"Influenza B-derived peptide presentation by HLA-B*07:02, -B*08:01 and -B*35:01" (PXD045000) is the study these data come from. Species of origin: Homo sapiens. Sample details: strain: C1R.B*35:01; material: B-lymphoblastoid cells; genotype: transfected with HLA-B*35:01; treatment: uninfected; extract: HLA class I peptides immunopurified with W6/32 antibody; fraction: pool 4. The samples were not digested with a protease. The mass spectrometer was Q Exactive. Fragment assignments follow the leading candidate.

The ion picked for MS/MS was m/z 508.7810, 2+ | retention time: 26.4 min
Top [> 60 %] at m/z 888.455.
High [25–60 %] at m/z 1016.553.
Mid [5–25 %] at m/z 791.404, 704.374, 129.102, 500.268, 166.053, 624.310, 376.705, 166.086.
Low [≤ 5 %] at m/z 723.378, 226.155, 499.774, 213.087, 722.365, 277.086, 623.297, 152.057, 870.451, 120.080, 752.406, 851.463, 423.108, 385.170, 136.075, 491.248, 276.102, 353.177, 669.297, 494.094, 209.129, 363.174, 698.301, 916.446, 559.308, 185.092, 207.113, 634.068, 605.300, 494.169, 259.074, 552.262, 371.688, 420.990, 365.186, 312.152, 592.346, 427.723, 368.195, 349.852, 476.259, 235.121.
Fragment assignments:
120.080,Imm-F
166.086,y1
185.092,internal PS
209.129,b2-NH3
226.155,b2
368.195,b7-NH3²⁺
376.705,b7²⁺
499.774,precursor-H2O²⁺
500.268,precursor-NH3²⁺
624.310,internal PSPRAD
704.374,y6
752.406,b7
791.404,y7
870.451,y8-H2O
888.455,y8
1016.553,precursor
Best candidate: KPSPRADVF
Conf.: 0.99
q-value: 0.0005; From protein: Histone-lysine N-methyltransferase 2C (KMT2C, Q8NEZ4); Organism: Homo sapiens; Precursor neutral mass: 1015.547 Da